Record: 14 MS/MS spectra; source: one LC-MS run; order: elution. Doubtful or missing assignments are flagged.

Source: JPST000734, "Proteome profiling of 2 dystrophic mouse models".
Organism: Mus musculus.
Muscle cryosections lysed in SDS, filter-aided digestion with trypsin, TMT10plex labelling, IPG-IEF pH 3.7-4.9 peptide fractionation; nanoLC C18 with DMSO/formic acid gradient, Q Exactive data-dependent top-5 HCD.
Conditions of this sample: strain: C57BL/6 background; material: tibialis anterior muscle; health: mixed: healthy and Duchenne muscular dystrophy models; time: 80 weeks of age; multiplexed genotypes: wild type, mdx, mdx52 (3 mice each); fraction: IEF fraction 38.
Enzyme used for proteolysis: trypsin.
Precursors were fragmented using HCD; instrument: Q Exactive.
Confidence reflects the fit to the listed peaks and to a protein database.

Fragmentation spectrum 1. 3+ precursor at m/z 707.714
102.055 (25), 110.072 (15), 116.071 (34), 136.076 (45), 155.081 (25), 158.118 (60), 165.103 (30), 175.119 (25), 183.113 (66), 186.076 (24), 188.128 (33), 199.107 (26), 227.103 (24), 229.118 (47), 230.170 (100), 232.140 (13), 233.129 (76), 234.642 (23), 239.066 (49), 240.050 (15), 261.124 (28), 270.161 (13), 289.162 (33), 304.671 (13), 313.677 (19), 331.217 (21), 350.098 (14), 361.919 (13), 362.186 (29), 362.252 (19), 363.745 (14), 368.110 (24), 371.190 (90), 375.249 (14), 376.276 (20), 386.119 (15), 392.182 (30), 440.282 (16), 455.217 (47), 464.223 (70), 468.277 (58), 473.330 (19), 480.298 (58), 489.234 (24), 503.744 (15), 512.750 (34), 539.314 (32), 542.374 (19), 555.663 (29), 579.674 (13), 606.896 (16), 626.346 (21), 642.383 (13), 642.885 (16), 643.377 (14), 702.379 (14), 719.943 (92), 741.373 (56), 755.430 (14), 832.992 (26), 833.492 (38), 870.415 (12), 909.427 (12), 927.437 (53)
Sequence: [+229.1629]-THASDEGPYK[+229.1629]LMVGR isolated at M+2
Reliability: 0.90
Other candidates: none close
Monoisotopic mass: 2118.1298 Da
Peaks accounted for: immonium E (102.055), immonium H (110.072), immonium Y (136.076), y1 (175.119), intact tag (230.170), y2 (232.140), b2 2+ (234.642), b3 2+ (270.161), b4-H2O 2+ (304.671), b4 2+ (313.677), b1 (331.217), b5-H2O 2+ (362.186), b5 2+ (371.190), a2 (440.282), b7-H2O 2+ (455.217), b7 2+ (464.223), b2 (468.277), b8-H2O 2+ (503.744), b8 2+ (512.750), b3 (539.314), b4 (626.346), b5 (741.373), b6 (870.415), b7-H2O (909.427), b7 (927.437)

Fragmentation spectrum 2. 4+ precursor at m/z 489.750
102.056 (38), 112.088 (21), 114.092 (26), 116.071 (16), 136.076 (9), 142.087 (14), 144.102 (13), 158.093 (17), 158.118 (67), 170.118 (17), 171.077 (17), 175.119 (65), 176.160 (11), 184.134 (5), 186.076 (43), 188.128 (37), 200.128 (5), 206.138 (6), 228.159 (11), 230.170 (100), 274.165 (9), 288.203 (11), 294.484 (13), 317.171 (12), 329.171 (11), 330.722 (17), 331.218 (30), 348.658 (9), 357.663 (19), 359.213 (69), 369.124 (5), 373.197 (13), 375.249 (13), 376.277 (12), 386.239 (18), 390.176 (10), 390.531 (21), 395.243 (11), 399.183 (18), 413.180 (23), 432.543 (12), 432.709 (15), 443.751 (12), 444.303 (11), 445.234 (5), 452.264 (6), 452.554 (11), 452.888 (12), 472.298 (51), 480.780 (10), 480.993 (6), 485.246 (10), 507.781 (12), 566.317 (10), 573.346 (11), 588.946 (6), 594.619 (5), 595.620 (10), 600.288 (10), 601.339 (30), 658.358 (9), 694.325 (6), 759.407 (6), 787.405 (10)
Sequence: [+229.1629]-ELEGEVENEQK[+229.1629]R + a calcium ion in place of two protons (+37.947 Da) (site open)
Reliability: 0.90
Other candidates: none close
Peaks accounted for: immonium E (102.056), immonium R-NH3 (112.088), y1-NH3 (158.093), y1 (175.119), intact tag (230.170), y3 2+ (330.722), a1 (331.218), b1 (359.213), y4-H2O 2+ (386.239), y7 3+ (390.531), y4 2+ (395.243), y5-NH3 2+ (443.751), a2 (444.303), y5 2+ (452.264), y9 3+ (452.554), y9 3+ isotope (452.888), b2 (472.298), prec-H2O 4+ (485.246), a3 (573.346), b3 (601.339), b4 (658.358), a5 (759.407), b5 (787.405)

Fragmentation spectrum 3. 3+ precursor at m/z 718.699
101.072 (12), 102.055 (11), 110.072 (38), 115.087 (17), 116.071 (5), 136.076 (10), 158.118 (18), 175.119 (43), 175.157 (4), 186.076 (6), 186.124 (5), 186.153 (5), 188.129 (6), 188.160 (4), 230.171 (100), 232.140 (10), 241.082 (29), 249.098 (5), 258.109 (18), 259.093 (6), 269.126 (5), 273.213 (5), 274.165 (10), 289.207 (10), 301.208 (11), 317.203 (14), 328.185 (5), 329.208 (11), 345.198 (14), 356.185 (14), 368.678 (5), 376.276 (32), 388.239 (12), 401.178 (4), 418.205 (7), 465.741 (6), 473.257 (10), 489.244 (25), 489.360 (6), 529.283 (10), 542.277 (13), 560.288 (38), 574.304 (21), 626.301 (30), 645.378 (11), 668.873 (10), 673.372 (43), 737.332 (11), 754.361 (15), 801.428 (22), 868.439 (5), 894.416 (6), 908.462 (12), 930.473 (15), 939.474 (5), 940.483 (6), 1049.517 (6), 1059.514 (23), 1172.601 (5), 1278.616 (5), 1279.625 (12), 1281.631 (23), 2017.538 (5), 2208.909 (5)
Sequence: [+229.1629]-DQSLQEELARQHANER isolated at M+1
Reliability: 0.75
Other candidates: [+229.1629]-DQSLQEELARQ[+0.9840]HANER (0.15)
The extra dalton could be deamidation or an isotope peak.
Peaks accounted for for the leading candidate: immonium Q (101.072), immonium E (102.055), immonium H (110.072), y1 (175.119), intact tag (230.171), int(EE-H2O) (241.082), int(QE) (258.109), int(EE) (259.093), a1 (317.203), b1 (345.198), y6-H2O 2+ (368.678), y3-NH3 (401.178), y3 (418.205), b2 (473.257), y4 (489.244), b3-H2O (542.277), b3 (560.288), y5 (626.301), a4 (645.378), b4 (673.372), y6-NH3 (737.332), y6 (754.361), b5 (801.428), b6 (930.473), b7 (1059.514), b8 (1172.601)

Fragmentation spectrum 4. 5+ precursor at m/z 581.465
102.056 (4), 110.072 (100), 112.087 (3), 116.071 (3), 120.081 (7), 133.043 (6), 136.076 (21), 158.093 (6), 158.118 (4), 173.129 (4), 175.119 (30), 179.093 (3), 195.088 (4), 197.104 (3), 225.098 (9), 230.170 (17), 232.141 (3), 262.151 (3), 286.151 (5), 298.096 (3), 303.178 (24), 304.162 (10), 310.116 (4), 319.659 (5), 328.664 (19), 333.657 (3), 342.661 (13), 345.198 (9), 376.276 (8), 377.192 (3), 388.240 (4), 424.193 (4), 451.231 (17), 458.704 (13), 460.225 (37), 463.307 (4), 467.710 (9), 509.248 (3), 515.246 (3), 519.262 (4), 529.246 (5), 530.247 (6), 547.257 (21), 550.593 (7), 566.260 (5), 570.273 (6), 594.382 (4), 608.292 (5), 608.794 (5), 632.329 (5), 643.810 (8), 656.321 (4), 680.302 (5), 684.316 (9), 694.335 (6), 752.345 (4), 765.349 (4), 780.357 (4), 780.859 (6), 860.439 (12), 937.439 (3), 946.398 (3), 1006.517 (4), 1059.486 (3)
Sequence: no reliable match

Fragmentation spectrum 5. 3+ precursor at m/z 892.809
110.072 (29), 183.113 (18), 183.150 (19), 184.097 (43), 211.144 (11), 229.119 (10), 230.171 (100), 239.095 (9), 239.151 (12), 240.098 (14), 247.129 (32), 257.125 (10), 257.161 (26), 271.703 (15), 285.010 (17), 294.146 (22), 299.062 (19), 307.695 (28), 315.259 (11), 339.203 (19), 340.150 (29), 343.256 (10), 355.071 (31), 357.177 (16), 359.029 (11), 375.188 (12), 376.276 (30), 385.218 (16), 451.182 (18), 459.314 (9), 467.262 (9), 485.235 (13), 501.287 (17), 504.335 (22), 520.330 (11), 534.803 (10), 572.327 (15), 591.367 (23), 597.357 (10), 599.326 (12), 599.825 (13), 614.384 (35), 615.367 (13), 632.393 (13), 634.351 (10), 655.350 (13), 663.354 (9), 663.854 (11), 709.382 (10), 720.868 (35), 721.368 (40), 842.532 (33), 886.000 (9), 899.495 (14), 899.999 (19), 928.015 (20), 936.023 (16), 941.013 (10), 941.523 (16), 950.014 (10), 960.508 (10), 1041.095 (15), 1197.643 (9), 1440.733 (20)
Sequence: [+229.1629]-IRDQM[+15.9949]AATEQDK[+100.0160]TPLQQK[+229.1629] isolated at M+1
Reliability: 0.40
Other candidates: none close
Peaks accounted for: intact tag (230.171), b3 2+ (307.695), a1 (315.259), b1 (343.256), y1 (376.276), y2 (504.335), b3-NH3 (597.357), b3 (614.384), y3-NH3 (615.367), y3 (632.393), y5 (842.532), b6 (960.508), b9-CH4SO (1197.643), b11-CH4SO (1440.733)

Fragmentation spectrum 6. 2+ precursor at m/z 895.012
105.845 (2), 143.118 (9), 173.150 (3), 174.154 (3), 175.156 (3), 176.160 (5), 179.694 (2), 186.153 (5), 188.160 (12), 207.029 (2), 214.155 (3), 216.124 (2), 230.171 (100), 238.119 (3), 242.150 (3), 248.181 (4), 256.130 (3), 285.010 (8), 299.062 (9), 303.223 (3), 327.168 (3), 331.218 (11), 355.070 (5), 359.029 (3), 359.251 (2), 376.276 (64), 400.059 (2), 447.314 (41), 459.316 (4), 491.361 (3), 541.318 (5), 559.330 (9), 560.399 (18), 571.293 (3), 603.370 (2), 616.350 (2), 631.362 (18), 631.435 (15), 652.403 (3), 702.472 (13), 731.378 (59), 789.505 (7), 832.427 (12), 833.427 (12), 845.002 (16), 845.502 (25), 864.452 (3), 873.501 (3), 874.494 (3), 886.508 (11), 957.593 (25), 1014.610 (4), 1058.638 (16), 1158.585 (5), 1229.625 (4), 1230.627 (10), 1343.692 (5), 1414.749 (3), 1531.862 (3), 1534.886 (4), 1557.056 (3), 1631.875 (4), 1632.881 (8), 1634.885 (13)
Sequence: [+229.1629]-TK[+100.0160]GDTPASAALAK[+229.1629]
Reliability: 0.90
Other candidates: none close
Monoisotopic mass: 1788.0035 Da
Peaks accounted for: intact tag (230.171), int(PAS-H2O) (238.119), int(PAS) (256.130), a1 (303.223), int(PASA) (327.168), b1 (331.218), y1-NH3 (359.251), y1 (376.276), y2 (447.314), b2-H2O (541.318), b2 (559.330), y3 (560.399), b3 (616.350), y4 (631.435), y5 (702.472), b4 (731.378), y6 (789.505), b5 (832.427), b5 isotope (833.427), y8 (957.593), y9 (1058.638), b9 (1158.585), b10 (1229.625)

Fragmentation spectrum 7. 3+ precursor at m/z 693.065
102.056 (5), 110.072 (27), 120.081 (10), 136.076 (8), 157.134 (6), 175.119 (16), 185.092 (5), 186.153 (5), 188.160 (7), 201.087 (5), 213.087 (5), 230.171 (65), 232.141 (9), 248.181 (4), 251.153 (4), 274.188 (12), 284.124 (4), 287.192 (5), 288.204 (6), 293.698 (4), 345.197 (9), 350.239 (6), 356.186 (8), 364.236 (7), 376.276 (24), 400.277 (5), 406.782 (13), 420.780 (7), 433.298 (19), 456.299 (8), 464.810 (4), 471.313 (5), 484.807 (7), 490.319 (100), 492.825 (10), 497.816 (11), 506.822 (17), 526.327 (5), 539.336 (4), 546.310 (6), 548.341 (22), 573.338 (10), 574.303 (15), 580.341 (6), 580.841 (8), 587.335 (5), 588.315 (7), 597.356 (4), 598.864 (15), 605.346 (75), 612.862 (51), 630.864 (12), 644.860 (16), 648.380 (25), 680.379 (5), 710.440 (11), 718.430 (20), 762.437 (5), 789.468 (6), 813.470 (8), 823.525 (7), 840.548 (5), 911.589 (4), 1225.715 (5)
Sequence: [+229.1629]-DRLLLATM[+15.9949]EALN[+0.9840]GGK[+229.1629]
Reliability: 0.99
Other candidates: none close
Monoisotopic mass: 2076.1655 Da
Peaks accounted for: immonium E (102.056), int(EA) (201.087), intact tag (230.171), b2 2+ (251.153), b1 (345.197), b4 2+ (364.236), y1 (376.276), b5 2+ (420.780), y2 (433.298), b6 2+ (456.299), y3 (490.319), b7-H2O 2+ (497.816), b7 2+ (506.822), b8 2+ (580.341), b8 2+ isotope (580.841), y4-H2O (587.335), y4-NH3 (588.315), b3-NH3 (597.356), y4 (605.346), b9 2+ (644.860), b10 2+ (680.379), b4-NH3 (710.440), y5 (718.430), y6 (789.468), b5-NH3 (823.525), b5 (840.548), b6 (911.589)

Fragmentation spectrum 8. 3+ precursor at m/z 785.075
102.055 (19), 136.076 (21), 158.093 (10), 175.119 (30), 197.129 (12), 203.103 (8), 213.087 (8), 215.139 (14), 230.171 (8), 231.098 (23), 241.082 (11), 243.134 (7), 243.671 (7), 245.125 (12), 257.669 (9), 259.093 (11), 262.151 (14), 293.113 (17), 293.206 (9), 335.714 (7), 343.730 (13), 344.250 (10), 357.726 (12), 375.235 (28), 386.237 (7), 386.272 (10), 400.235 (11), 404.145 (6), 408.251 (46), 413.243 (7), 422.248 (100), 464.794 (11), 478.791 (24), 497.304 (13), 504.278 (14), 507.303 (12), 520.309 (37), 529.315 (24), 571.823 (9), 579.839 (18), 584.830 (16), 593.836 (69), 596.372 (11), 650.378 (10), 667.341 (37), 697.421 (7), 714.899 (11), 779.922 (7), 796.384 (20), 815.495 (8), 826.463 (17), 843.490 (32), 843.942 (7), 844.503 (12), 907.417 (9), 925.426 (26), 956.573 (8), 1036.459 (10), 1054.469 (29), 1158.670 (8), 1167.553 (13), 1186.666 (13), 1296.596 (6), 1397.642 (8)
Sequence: [+229.1629]-RQVTEITEIEEEYEISR
Reliability: 0.99
Other candidates: none close
Monoisotopic mass: 2352.2012 Da
Peptide ends: one end was not made by the enzyme
Peaks accounted for: immonium E (102.055), immonium Y (136.076), y1-NH3 (158.093), y1 (175.119), int(IT-H2O) (197.129), int(TE-CO) (203.103), int(TE-H2O) (213.087), int(IT) (215.139), intact tag (230.171), int(TE) (231.098), int(EE-H2O) (241.082), int(EI) (243.134), y2-NH3 (245.125), b2 2+ (257.669), int(EE) (259.093), y2 (262.151), int(EY) (293.113), b4 2+ (357.726), y3 (375.235), b1 (386.272), b5-H2O 2+ (413.243), b5 2+ (422.248), b6 2+ (478.791), b2-NH3 (497.304), y4 (504.278), b7-H2O 2+ (520.309), b7 2+ (529.315), b8-H2O 2+ (584.830), b8 2+ (593.836), b3-NH3 (596.372), b9 2+ (650.378), y5 (667.341), b4-NH3 (697.421), b10 2+ (714.899), y6 (796.384), a5 (815.495), b5-NH3 (826.463), b5 (843.490), b12 2+ (843.942), y7-H2O (907.417), y7 (925.426), b6 (956.573), y8-H2O (1036.459), y8 (1054.469), a8 (1158.670), y9 (1167.553), b8 (1186.666), y10 (1296.596), y11 (1397.642)

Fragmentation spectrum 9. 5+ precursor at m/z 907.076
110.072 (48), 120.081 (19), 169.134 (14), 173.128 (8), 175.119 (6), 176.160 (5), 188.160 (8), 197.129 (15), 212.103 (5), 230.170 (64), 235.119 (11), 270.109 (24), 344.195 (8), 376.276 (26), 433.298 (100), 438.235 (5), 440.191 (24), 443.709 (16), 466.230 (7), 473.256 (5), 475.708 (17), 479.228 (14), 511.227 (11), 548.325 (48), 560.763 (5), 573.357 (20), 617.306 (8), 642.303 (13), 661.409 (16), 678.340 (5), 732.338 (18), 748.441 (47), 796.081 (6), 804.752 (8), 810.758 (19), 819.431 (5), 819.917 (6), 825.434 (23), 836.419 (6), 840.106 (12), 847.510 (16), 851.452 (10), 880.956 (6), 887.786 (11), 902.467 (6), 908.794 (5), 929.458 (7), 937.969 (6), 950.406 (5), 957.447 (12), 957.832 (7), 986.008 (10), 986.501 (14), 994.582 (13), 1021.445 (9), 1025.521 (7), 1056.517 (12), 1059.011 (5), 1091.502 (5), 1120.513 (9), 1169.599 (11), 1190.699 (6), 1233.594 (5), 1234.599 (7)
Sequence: [+229.1629]-NESGDM[+15.9949]AAVIHPNLQDQDWK[+229.1629]PLHPGDPVFVSLDGK[+229.1629] isolated at M+1
Reliability: 0.75
Other candidates: [+229.1629]-NESGDM[+15.9949]AAVIHPN[+0.9840]LQDQDWK[+229.1629]PLHPGDPVFVSLDGK[+229.1629] (0.05)
The extra dalton could be deamidation or an isotope peak.
Peaks accounted for for the leading candidate: immonium H (110.072), immonium F (120.081), int(PV-CO) (169.134), int(PV) (197.129), int(PN) (212.103), intact tag (230.170), int(HP) (235.119), int(PGD) (270.109), int(PVF) (344.195), y1 (376.276), y2 (433.298), int(PGDPV) (466.230), b2 (473.256), y3 (548.325), b4 (617.306), y4 (661.409), b5 (732.338), y5 (748.441), y6 (847.510), b20 3+ (908.794), b7 (950.406), b8-CH4SO (957.447), y7 (994.582), b8 (1021.445), b9-CH4SO (1056.517), b9 (1120.513), b10-CH4SO (1169.599), y9 (1190.699), b10 (1233.594), b10 isotope (1234.599)

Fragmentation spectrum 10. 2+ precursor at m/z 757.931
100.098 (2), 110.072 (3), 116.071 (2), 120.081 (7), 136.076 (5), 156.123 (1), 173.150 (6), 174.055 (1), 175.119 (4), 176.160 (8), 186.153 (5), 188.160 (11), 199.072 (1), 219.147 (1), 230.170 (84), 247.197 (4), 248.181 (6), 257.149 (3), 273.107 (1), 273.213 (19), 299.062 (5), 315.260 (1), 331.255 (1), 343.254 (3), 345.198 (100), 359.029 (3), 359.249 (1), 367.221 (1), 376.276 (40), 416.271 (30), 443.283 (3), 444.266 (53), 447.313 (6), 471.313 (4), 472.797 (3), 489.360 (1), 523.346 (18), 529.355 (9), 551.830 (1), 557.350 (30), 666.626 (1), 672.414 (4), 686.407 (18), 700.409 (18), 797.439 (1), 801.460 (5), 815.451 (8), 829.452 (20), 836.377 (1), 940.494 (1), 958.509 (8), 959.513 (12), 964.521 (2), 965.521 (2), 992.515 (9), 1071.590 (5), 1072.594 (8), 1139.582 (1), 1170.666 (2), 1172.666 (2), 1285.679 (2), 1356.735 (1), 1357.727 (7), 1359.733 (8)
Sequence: [+229.1629]-DVIE[+14.0157]EYFK[+229.1629]
Reliability: 0.90
Other candidates: none close
Monoisotopic mass: 1513.8434 Da
Peaks accounted for: immonium F (120.081), immonium Y (136.076), intact tag (230.170), int(IE[+14.0157]) (257.149), int(E[+14.0157]E) (273.107), b1 (345.198), y1-NH3 (359.249), y1 (376.276), a2 (416.271), b2 (444.266), y2 (523.346), a3 (529.355), b3 (557.350), a4 (672.414), y3 (686.407), b4 (700.409), y4-H2O (797.439), a5 (801.460), y4 (815.451), b5 (829.452), y5-H2O (940.494), y5 (958.509), a6 (964.521), a6 isotope (965.521), b6 (992.515), y6 (1071.590), b7 (1139.582), y7 (1170.666)

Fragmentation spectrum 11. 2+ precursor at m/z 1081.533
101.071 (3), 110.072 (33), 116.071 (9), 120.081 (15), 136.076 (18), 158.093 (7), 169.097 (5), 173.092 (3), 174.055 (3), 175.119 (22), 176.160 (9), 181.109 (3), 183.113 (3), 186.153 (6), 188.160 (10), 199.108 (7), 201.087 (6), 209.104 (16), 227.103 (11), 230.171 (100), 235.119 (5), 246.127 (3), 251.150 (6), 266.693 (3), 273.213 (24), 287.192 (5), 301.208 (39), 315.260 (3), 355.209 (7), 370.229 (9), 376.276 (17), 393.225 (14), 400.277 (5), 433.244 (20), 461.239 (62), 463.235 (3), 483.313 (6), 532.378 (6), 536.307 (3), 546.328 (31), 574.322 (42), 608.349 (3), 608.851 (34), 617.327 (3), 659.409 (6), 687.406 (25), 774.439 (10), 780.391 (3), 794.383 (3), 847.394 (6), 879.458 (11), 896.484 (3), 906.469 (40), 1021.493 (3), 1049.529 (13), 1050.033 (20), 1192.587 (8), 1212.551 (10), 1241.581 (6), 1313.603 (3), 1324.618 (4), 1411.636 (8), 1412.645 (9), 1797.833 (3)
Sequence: [+229.1629]-AC[+57.0215]LISM[+15.9949]GYDLGE[+14.0157]AEFAR
Reliability: 0.45
Other candidates: [+229.1629]-AC[+57.0215]LISM[+15.9949]GYDLGEAE[+14.0157]FAR (0.45)
The peaks do not settle the modification site.
Peaks accounted for for the leading candidate: immonium F (120.081), immonium Y (136.076), y1-NH3 (158.093), int(GE[+14.0157]-CO) (173.092), y1 (175.119), int(GE[+14.0157]) (201.087), intact tag (230.171), a1 (273.213), b1 (301.208), y3 (393.225), a2 (433.244), b2 (461.239), a3 (546.328), b3 (574.322), a4 (659.409), b4 (687.406), b5 (774.439), y8 (906.469), y9 (1021.493), prec-CH4SO 2+ (1049.529), prec-CH4SO 2+ isotope (1050.033), b9-CH4SO (1192.587), y11 (1241.581), y12-CH4SO (1324.618)

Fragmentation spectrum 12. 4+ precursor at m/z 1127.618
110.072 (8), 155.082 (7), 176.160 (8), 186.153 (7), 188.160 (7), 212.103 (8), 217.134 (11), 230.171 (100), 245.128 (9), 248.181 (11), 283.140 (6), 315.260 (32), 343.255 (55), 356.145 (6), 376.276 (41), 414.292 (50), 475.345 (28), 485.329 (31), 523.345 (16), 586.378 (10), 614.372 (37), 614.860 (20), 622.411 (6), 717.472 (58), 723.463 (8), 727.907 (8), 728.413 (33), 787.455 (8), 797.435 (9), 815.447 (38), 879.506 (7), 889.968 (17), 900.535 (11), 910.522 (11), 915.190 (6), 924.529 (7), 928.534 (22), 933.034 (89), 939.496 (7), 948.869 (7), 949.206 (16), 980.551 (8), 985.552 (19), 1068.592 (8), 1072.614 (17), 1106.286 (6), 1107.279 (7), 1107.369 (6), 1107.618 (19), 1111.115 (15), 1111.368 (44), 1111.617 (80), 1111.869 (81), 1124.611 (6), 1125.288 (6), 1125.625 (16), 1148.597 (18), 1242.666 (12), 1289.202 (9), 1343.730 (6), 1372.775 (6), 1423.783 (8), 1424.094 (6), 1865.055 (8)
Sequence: [+229.1629]-IAAENSIGM[+15.9949]GPFVETPNALVIRDP[+15.9949]ITVPERPEDLEVK[+229.1629]
Reliability: 0.05
Other candidates: [+229.1629]-IAAENSIGM[+15.9949]GPFVETPNALVIRDPITVP[+15.9949]ERPEDLEVK[+229.1629] (0.05); [+229.1629]-IAAENSIGM[+15.9949]GPFVETP[+15.9949]NALVIRDPITVPERPEDLEVK[+229.1629] (0.05); [+229.1629]-IAAENSIGM[+15.9949]GP[+15.9949]FVETPNALVIRDPITVPERPEDLEVK[+229.1629] (0.05)
The peaks do not settle the modification site.
Peaks accounted for for the leading candidate: intact tag (230.171), int(PNA) (283.140), a1 (315.260), b1 (343.255), y1 (376.276), b2 (414.292), y2 (475.345), b3 (485.329), y3-H2O (586.378), b4 (614.372), y4 (717.472), b5 (728.413), a6 (787.455), b6-H2O (797.435), b6 (815.447), a7 (900.535), b7-H2O (910.522), b7 (928.534), b8 (985.552), b9-CH4SO (1068.592), prec-CH4SO 4+ (1111.617), prec-CH4SO 4+ isotope (1111.869), y9 (1343.730)

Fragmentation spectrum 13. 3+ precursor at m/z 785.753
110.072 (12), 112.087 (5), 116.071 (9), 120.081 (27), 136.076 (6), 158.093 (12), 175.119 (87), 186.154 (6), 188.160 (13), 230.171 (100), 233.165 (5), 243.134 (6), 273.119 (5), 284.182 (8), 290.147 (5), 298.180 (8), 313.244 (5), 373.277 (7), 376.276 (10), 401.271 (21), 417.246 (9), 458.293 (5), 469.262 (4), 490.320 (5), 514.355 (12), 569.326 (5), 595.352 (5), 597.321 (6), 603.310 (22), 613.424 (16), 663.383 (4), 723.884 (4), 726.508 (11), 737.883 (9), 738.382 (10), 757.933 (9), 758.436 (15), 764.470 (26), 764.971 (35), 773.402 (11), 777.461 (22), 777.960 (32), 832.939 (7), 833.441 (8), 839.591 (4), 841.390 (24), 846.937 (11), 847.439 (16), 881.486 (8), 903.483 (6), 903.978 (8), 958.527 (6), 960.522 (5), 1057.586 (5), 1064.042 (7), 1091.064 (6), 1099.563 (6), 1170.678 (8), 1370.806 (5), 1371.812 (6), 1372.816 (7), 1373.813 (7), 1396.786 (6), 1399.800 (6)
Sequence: [+229.1629]-E[-18.0106]QQEDFK[+229.1629]EAFLLFDR
Reliability: 0.75
Other candidates: [+229.1629]-EQQED[-18.0106]FK[+229.1629]EAFLLFDR (0.10)
The peaks do not settle the modification site.
Peaks accounted for for the leading candidate: immonium R-NH3 (112.087), immonium F (120.081), y1-NH3 (158.093), y1 (175.119), intact tag (230.171), y2-NH3 (273.119), y2 (290.147), b2 (469.262), a3 (569.326), b3 (597.321), y5 (663.383), b8 2+ (737.883), b8 2+ isotope (738.382), y10 2+ (757.933), y10 2+ isotope (758.436), b9 2+ (773.402), b5 (841.390), b10 2+ (846.937), b10 2+ isotope (847.439), y7 (881.486), b11 2+ (903.483), b11 2+ isotope (903.978), b14 2+ (1091.064)

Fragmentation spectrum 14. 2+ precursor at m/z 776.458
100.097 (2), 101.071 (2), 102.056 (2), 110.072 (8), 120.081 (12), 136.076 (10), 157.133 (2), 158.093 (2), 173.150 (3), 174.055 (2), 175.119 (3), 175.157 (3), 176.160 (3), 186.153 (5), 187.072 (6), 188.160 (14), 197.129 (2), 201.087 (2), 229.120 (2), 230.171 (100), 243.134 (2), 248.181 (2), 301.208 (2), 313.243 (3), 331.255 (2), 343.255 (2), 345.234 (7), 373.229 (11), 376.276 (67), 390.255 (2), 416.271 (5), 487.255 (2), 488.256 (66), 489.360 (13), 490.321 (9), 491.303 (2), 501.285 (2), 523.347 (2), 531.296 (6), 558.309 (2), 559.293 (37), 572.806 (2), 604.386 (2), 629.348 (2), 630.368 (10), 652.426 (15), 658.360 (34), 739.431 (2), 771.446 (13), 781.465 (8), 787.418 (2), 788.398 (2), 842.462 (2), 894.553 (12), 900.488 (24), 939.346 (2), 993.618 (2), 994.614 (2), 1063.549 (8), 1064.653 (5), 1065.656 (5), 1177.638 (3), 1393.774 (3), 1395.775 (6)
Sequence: [+229.1629]-E[+14.0157]DAVLEYLK[+229.1629]
Reliability: 0.90
Other candidates: none close
Monoisotopic mass: 1550.8962 Da
Peaks accounted for: immonium E (102.056), immonium Y (136.076), int(DA) (187.072), intact tag (230.171), int(LE) (243.134), a1 (345.234), b1 (373.229), y1 (376.276), b2 (488.256), y2 (489.360), a3 (531.296), b3 (559.293), a4 (630.368), y3 (652.426), b4 (658.360), b5 (771.446), y4 (781.465), y5 (894.553), b6 (900.488), y6 (993.618), y6 isotope (994.614), b7 (1063.549), y7 (1064.653), y7 isotope (1065.656)